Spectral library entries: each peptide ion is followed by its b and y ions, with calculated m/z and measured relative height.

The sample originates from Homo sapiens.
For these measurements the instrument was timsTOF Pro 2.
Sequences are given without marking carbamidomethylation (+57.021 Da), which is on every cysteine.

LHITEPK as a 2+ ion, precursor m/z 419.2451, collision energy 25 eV
251.150 36 b2
364.234 24 b3
373.208 39 y3
465.282 42 b4
474.256 41 y4
587.340 100 y5
691.377 22 b6
724.399 15 y6

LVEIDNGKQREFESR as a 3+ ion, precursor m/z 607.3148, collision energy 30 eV
262.151 5 y2
342.202 12 b3
391.194 2 y3
476.236 4 y7^2
538.262 3 y4
540.283 1 y8^2
568.794 6 y9^2
570.313 6 b5
625.815 23 y10^2
683.329 20 y11^2
715.375 6 b12^2
739.871 21 y12^2
741.378 7 b7
779.897 7 b13^2
804.392 100 y13^2
853.926 16 y14^2
951.464 4 y7
1136.581 4 y9

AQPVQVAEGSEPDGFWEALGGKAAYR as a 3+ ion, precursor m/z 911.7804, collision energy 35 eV
396.224 42 b4
453.761 45 y9^2
518.283 66 y10^2
524.283 53 b5
611.322 48 y11^2
623.351 53 b6
694.388 39 b7
722.394 28 y7
819.407 53 y15^2
823.431 100 b8
835.478 25 y8
880.452 21 b9
883.928 87 y16^2
927.444 77 y17^2
955.955 68 y18^2
967.484 60 b10
1020.477 50 y19^2
1035.558 34 y10
1055.995 86 y20^2
1096.527 20 b11
1105.529 72 y21^2
1169.559 94 y22^2
1193.580 46 b12
1219.093 32 y23^2
1221.637 11 y11
1267.619 49 y24^2
1365.628 61 b14
1425.727 40 y13

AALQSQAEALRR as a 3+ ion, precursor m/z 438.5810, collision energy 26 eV
258.174 15 y4^2
384.224 7 b4
422.243 11 y7^2
444.304 5 y3
465.759 63 y8^2
515.341 4 y4
529.789 100 y9^2
586.331 87 y10^2
599.315 9 b6
621.849 48 y11^2
644.384 5 y5
670.352 5 b7
715.421 9 y6
843.480 7 y7

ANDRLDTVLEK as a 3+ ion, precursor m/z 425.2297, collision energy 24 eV
276.155 34 y2
343.167 29 b6^2
389.239 30 y3
457.215 18 b4
488.308 54 y4
544.801 64 y9^2
589.356 31 y5
601.822 100 y10^2
685.326 11 b6
704.383 31 y6
786.374 13 b7
817.467 37 y7
998.527 25 b9